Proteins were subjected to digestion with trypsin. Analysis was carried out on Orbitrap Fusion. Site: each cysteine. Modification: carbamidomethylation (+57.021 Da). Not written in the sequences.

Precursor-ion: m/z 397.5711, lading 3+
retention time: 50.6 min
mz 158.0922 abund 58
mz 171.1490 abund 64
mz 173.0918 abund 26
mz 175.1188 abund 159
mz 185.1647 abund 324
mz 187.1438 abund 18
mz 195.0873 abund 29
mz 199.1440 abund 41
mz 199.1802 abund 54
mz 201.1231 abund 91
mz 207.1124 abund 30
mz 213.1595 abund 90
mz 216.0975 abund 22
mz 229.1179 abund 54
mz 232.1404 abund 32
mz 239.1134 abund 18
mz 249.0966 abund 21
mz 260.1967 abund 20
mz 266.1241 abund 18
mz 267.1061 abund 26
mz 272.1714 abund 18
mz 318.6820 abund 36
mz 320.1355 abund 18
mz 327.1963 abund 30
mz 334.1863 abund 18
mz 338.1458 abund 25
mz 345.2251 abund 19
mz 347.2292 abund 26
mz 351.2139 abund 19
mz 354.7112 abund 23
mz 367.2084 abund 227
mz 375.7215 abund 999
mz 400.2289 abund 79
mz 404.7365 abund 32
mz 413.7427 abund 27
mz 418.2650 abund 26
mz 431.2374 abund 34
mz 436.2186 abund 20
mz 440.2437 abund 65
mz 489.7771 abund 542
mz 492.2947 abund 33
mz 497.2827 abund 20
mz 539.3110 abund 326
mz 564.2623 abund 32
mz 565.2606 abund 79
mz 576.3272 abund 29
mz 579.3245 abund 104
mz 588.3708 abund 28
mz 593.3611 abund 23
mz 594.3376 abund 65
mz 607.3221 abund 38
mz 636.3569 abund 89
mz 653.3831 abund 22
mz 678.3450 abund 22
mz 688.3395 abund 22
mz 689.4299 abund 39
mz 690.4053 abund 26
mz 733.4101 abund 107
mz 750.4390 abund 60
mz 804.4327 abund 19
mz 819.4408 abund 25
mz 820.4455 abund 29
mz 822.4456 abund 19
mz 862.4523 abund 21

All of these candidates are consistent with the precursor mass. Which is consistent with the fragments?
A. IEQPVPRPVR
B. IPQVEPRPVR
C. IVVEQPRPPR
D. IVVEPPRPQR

Candidate D. Totals of matched b and y ions: 2 for A, 2 for B, 8 for C and 10 for D.

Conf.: confident, 99%
Peak identities: y1 = 175.1188, y3 = 400.2289, y5 = 653.3831, y5^2 = 327.1963, y6 = 750.4390, y6^2 = 375.7215, y7^2 = 440.2437, y8^2 = 489.7771, y9^2 = 539.3110, b2 = 213.1595, y1-NH3 = 158.0922, y5-NH3 = 636.3569, y5-NH3^2 = 318.6820, y6-NH3 = 733.4101, y6-NH3^2 = 367.2084, y7-NH3 = 862.4523, y7-H2O^2 = 431.2374, a2 = 185.1647, VV-CO internal = 171.1490, VV internal = 199.1440, VE-CO internal = 201.1231, VE internal = 229.1179, PPR internal = 351.2139, PPRPQ internal = 576.3272